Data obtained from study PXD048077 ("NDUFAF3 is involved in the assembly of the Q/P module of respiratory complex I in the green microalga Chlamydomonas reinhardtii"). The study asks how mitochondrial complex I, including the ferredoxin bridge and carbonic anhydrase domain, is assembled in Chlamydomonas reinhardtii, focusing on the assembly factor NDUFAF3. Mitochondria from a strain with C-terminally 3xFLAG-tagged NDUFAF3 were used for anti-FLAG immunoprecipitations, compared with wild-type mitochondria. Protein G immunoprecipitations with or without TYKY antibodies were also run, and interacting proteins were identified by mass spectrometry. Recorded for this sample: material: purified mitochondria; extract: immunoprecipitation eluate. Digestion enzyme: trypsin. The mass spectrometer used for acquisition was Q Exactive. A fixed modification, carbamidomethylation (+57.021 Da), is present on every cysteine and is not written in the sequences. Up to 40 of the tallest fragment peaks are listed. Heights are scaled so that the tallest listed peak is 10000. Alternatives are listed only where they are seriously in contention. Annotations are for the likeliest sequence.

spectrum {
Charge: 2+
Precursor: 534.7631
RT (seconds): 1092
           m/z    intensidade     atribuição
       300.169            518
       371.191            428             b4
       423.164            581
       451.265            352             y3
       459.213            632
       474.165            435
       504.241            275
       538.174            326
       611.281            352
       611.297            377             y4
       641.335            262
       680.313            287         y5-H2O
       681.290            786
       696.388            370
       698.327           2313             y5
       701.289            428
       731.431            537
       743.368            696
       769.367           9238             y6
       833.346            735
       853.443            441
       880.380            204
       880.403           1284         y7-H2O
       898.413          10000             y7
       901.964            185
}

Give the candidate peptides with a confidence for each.
- AVEASCIYR | 99%

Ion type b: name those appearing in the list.
b4.